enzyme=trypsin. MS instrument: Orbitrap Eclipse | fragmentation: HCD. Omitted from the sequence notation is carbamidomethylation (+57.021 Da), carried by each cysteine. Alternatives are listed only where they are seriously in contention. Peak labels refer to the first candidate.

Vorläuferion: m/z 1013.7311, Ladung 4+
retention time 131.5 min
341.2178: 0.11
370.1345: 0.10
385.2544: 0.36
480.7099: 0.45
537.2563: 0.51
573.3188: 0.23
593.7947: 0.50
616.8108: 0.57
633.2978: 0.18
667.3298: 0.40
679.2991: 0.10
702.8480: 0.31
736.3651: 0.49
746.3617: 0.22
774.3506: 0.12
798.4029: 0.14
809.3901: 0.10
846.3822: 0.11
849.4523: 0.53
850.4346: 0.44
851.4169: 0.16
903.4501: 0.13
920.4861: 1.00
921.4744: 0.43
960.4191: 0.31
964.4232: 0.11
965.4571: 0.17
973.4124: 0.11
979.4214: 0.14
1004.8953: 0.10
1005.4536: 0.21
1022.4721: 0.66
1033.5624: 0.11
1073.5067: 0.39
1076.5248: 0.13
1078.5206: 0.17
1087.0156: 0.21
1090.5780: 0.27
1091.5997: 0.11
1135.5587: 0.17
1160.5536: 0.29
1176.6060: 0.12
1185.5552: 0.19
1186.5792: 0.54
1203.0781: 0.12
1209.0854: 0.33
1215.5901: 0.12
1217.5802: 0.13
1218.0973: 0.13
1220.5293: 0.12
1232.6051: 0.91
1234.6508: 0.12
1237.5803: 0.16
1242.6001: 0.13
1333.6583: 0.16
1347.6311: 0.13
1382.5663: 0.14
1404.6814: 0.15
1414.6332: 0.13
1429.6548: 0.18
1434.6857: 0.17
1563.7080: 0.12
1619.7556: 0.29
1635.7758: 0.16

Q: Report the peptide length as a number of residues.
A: 39 amino acid residues.

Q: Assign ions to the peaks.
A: 385.2544 = y3, 573.3188 = y5, 850.4346 = y7, 965.4571 = y8, 1022.4721 = y9, 1135.5587 = y10, 1232.6051 = y11, 616.8108 = y11²⁺, 1347.6311 = y12, 1434.6857 = y13, 1619.7556 = y15, 1209.0854 = y23²⁺, 1237.5803 = y24²⁺, 774.3506 = b7, 960.4191 = b9, 480.7099 = b9²⁺, 1073.5067 = b10, 537.2563 = b10²⁺, 1186.5792 = b11, 593.7947 = b11²⁺, 1333.6583 = b12, 667.3298 = b12²⁺, 1404.6814 = b13, 702.8480 = b13²⁺, 746.3617 = b14²⁺, 1635.7758 = b16, 1087.0156 = b22²⁺, 1160.5536 = b23²⁺, 1005.4536 = y9-NH3, 1215.5901 = y11-NH3, 809.3901 = b16-H2O²⁺, 1078.5206 = b22-NH3²⁺

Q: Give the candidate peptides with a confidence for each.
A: VHHDDGLADLLFASSGPPNASAFIGQSDPLGDNYGMLPR
Estimated confidence: 99%
Alternatives: none

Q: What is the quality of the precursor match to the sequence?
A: The calculated value is m/z 1013.7365, and the resulting error is -5.4 ppm.

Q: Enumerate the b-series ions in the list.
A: b7, b9, b10, b11, b12, b13, b14, b16, b22 and b23.

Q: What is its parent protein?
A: Microtubule-associated protein (H671_4g12678, A0A061I677), residues 148 to 186 (other genes whose proteins hold it: 1).